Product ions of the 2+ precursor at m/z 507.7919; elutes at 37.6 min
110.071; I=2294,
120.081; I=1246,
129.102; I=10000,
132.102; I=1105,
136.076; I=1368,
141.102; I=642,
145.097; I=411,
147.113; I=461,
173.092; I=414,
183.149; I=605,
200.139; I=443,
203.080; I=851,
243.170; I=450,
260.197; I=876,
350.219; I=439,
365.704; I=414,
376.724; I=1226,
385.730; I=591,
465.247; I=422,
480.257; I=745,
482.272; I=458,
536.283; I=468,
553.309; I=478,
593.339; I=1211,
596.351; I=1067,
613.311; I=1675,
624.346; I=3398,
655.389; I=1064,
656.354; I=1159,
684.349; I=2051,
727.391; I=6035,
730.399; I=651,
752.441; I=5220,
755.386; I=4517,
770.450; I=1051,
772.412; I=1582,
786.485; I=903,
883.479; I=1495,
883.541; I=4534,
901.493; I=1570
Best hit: MPLRDAAKL - confident
Chemical formula: C44H79N13O12S | Calculated mass: 1013.5692 Da | Precursor mass error: +0.1 ppm | Bonds covered: 6 of 8 | Measured neutral mass: 1013.569 Da | Residues the ladder does not order: L3-D5
Peak identities: 132.102 = y1; 260.197 = y2; 786.485 = y7; 883.541 = y8; 613.311 = b5; 684.349 = b6; 755.386 = b7; 883.479 = b8; 243.170 = y2-NH3; 655.389 = y6-H2O; 656.354 = a6; 727.391 = a7; 482.272 = int PLRD; 553.309 = int PLRDA; 624.346 = int PLRDAA

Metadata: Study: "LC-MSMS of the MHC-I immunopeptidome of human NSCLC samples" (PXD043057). Source species: Homo sapiens. No protease step here; the peptides were measured undigested. The peptides were measured on orbitrap.